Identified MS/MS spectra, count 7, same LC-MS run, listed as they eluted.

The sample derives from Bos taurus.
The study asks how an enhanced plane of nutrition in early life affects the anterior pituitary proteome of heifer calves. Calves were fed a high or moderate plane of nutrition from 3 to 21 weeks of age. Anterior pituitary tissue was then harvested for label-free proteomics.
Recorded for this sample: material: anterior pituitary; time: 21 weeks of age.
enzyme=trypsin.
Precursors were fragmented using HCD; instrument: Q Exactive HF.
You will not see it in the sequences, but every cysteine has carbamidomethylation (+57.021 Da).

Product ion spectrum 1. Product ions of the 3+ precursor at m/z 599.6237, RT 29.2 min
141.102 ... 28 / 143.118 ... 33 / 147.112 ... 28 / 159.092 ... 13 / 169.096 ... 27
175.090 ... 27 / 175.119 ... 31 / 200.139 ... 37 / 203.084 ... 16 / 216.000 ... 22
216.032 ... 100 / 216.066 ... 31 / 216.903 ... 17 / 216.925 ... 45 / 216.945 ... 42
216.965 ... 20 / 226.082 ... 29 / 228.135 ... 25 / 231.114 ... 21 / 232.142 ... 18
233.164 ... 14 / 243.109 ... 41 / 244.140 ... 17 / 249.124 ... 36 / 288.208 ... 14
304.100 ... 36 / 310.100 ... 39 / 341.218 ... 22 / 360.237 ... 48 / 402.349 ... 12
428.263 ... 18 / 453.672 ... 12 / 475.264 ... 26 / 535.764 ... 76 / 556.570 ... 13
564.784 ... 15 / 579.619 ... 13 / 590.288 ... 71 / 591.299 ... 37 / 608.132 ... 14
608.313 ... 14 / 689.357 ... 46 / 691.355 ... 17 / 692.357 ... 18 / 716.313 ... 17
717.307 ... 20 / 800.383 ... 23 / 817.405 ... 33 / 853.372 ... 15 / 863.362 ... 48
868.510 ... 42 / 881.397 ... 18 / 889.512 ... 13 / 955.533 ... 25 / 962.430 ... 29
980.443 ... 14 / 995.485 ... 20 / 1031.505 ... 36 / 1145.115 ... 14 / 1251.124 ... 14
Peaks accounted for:
m/z 147.112: y1 +K
m/z 360.237: y3 +GR
m/z 475.264: y4 +D
m/z 590.288: y5 +D
m/z 689.357: y6 +V
m/z 817.405: y7 +Q
m/z 980.443: b8
m/z 800.383: y7-NH3
m/z 863.362: b7-H2O
m/z 962.430: b8-H2O
m/z 249.124: a2
Sequence: EFEDRGFVQVDDGRK
Assignment confidence: fairly high
Intensity explained: 24%; Order taken from the database: E1-V8, G13-R14

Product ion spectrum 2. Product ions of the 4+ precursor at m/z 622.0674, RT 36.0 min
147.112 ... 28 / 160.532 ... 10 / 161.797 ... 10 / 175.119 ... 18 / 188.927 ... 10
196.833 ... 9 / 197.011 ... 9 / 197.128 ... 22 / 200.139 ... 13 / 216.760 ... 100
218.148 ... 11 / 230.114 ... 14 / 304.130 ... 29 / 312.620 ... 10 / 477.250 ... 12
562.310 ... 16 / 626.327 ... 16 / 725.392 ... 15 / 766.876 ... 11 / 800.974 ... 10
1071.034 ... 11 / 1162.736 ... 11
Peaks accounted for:
m/z 147.112: y1 +K
m/z 218.148: y2 +A
m/z 477.250: y4 +QM
m/z 197.128: b2 +VP
m/z 626.327: b6
m/z 725.392: b7 +V
m/z 200.139: y2-H2O
Sequence: VPGRDTVTQDNGIRPSSLDQMAK
Assignment confidence: fairly high
Intensity explained: 29%; Order taken from the database: V1-P2, G3-T6, T8-D19, Q20-M21

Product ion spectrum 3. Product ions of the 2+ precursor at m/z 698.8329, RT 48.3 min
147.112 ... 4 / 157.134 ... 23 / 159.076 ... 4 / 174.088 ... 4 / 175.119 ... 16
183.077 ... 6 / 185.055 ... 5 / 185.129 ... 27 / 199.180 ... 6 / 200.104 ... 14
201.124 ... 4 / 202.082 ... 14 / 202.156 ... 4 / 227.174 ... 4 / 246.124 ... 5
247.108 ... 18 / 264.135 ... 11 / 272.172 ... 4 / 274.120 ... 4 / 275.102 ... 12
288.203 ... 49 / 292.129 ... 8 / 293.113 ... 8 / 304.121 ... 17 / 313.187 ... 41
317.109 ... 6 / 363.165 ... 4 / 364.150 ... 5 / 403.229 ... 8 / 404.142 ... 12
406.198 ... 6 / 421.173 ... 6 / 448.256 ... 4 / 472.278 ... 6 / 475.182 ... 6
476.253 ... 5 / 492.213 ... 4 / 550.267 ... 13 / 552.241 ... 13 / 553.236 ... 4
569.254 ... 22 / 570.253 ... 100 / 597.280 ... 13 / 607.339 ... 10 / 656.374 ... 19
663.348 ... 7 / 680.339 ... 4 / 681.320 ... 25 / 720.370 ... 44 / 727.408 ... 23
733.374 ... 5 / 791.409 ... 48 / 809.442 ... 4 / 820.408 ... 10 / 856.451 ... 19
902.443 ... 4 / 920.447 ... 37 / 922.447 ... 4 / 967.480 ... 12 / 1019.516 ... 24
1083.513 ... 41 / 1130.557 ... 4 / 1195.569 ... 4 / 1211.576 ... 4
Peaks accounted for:
m/z 147.112: y1 +K
m/z 472.278: y4 +PLD
m/z 733.374: y7 +SSS
m/z 820.408: y8 +S
m/z 967.480: y9 +F
m/z 1195.569: y11 +DL
m/z 202.082: b2 +NS
m/z 317.109: b3 +D
m/z 185.055: b2-NH3
m/z 174.088: a2
Sequence: NSDLFSSSSPLDK
Assignment confidence: fairly high
Intensity explained: 8%; Order taken from the database: N1-S2, P10-D12
Another precursor seems to contribute: LAQYEAGLM[Oxidation]DLR [z=2] - y1 175.119, b2 185.129, y2 288.203, b3 313.187, y3 403.229, b4 476.253, y4 550.267, y5 663.348, y6 720.370, y7 791.409, y8 920.447, y9 1083.513, y10 1211.576

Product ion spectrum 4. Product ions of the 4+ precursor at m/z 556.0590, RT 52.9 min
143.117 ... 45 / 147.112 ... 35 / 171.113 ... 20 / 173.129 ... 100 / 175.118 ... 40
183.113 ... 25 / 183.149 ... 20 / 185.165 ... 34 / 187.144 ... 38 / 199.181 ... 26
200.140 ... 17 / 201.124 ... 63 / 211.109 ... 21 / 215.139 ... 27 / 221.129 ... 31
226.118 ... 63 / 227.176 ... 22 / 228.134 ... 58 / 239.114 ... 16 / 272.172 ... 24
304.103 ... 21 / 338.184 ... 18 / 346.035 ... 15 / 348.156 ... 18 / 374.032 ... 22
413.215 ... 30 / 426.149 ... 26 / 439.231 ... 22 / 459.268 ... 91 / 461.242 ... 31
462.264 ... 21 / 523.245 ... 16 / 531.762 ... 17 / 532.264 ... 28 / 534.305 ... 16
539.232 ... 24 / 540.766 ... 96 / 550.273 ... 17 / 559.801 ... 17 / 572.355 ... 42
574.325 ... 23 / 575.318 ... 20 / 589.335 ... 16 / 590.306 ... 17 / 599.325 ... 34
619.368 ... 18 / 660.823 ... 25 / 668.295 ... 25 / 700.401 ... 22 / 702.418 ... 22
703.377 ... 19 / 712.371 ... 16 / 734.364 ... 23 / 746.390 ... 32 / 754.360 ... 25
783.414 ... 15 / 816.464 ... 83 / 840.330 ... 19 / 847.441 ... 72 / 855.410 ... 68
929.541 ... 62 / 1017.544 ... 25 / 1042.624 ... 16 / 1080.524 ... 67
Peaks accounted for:
m/z 147.112: y1 +K
m/z 413.215: y3 +HE
m/z 550.273: y4 +H
m/z 754.360: y6 +GF
m/z 855.410: y7 +T
m/z 1080.524: y9 +PQ
m/z 540.766: y9++
m/z 590.306: y10++ +V
m/z 703.377: y12++ +LI
m/z 228.134: b2 +IN
m/z 816.464: b7
m/z 929.541: b8 +L
m/z 1042.624: b9 +I
m/z 532.264: y4-H2O
m/z 531.762: y9-H2O++
m/z 211.109: b2-NH3
m/z 200.140: a2
m/z 348.156: internal PSY
m/z 461.242: internal PSYL
m/z 574.325: internal PSYLI
Sequence: INLKPSYLIVPQTGFHHEK
Assignment confidence: high
Intensity explained: 36%; Order taken from the database: I1-N2, L3-Y7, P11-Q12, G14-F15, H17-E18

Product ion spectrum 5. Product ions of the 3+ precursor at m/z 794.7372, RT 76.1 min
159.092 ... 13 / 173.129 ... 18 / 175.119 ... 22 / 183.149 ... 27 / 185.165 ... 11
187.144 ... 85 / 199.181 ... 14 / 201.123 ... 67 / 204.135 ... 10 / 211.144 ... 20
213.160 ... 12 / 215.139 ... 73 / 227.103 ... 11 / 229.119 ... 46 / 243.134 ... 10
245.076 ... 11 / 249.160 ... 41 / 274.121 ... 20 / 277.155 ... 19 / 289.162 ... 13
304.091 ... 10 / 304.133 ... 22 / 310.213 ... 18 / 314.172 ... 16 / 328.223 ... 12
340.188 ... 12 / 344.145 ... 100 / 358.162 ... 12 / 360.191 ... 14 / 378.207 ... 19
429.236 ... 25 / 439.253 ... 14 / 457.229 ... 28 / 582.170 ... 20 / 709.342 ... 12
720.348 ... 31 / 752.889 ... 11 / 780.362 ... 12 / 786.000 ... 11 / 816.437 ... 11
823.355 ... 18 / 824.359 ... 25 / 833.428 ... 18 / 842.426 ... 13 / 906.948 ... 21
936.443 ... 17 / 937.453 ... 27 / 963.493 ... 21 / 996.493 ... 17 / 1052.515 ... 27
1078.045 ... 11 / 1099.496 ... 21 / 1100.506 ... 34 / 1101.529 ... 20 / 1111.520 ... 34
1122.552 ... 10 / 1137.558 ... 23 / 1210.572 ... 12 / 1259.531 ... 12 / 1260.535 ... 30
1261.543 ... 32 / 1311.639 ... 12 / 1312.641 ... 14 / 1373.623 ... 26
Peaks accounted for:
m/z 204.135: y2 +GK
m/z 1137.558: y11
m/z 842.426: y16++
m/z 906.948: y17++ +E
m/z 963.493: y18++ +I
m/z 229.119: b2 +VE
m/z 344.145: b3 +D
m/z 457.229: b4 +I
m/z 833.428: y16-H2O++
m/z 201.123: a2
m/z 429.236: a4
m/z 314.172: internal IEA
m/z 358.162: internal EDI
Sequence: VEDIIEAINTFPYRGGSTNTGK
Assignment confidence: fairly high
Intensity explained: 28%; Order taken from the database: V1-E2, A7-F11, P12-T20, G21-K22
Another precursor seems to contribute: TIICYIDEQFER [z=2] - y1 175.119, b2 215.139, b3 328.223, y6 823.355, y7 936.443, y9 1259.531

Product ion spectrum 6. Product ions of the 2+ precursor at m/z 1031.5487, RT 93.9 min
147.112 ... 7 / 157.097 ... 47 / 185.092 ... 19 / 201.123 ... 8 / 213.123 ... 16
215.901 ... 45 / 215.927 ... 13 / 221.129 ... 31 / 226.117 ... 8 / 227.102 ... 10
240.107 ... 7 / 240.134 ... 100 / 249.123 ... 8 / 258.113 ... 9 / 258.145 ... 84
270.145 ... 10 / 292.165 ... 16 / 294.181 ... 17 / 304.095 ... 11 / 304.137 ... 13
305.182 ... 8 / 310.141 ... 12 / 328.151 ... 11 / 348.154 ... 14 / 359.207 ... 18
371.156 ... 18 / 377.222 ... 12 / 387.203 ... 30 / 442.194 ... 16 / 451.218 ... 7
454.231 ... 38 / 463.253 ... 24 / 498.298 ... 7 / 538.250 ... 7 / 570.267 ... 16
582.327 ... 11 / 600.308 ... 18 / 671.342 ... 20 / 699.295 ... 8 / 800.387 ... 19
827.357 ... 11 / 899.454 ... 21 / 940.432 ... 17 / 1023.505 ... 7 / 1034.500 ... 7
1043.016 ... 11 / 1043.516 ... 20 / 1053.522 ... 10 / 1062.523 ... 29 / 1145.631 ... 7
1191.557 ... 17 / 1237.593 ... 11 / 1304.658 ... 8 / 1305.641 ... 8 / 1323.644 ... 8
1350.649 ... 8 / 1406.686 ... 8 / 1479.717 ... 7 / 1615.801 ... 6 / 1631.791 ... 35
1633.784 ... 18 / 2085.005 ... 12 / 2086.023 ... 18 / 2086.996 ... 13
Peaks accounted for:
m/z 147.112: y1 +K
m/z 294.181: y2 +F
m/z 538.250: y4 +ED
m/z 1237.593: y11
m/z 1350.649: y12 +L
m/z 1479.717: y13 +E
Sequence: LKLEVELGNMQGLVEDFK
Assignment confidence: fairly high
Intensity explained: 5%; Order taken from the database: L1-V5, G8-V14, E15-D16

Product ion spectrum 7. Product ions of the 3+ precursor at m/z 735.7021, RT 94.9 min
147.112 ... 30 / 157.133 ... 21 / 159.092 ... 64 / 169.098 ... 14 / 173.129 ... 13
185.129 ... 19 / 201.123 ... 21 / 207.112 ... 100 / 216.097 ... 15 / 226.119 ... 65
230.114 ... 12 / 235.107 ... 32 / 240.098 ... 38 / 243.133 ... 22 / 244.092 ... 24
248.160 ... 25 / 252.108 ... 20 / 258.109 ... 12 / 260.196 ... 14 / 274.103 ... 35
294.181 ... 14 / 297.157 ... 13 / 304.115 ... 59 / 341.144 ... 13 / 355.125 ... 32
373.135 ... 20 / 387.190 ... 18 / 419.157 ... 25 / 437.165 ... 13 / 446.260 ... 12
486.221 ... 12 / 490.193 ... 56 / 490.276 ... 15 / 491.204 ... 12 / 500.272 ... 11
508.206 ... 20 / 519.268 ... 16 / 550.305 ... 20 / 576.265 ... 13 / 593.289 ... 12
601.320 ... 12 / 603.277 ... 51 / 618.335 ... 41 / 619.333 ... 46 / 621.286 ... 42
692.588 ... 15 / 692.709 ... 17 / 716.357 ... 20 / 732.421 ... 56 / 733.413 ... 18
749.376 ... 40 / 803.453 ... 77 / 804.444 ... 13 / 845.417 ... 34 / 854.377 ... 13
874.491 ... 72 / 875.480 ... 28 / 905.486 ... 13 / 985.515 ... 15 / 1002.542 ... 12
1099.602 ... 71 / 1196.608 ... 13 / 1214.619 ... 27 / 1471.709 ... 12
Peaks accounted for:
m/z 147.112: y1 +K
m/z 248.160: y2 +T
m/z 619.333: y5 +EEL
m/z 732.421: y6 +L
m/z 803.453: y7 +A
m/z 874.491: y8 +A
m/z 1002.542: y9 +Q
m/z 1099.602: y10 +P
m/z 550.305: y10++
m/z 1214.619: y11 +D
m/z 1471.709: y13 +EQ
m/z 235.107: b2 +SF
m/z 437.165: b4 +SD
m/z 508.206: b5 +A
m/z 621.286: b6 +L
m/z 601.320: y5-H2O
m/z 985.515: y9-NH3
m/z 1196.608: y11-H2O
m/z 419.157: b4-H2O
m/z 490.193: b5-H2O
m/z 603.277: b6-H2O
m/z 716.357: b7-H2O
m/z 845.417: b8-H2O
m/z 207.112: a2
m/z 593.289: a6
m/z 157.133: internal AL-CO
m/z 185.129: internal AL
m/z 216.097: internal QD-CO
m/z 226.119: internal PQ
m/z 230.114: internal EQ-CO
m/z 240.098: internal EQ-H2O
m/z 243.133: internal IE
m/z 244.092: internal QD
m/z 258.109: internal EQ
m/z 274.103: internal SDA
m/z 297.157: internal PQA
m/z 341.144: internal QDP
m/z 355.125: internal EQD-H2O
m/z 373.135: internal EQD
m/z 387.190: internal SDAL
m/z 486.221: internal IEQD
Sequence: SFSDALIEQDPQAALEELTK
Assignment confidence: high
Intensity explained: 72%; Order taken from the database: S1-F2, S3-D4, E8-Q9, E16-L18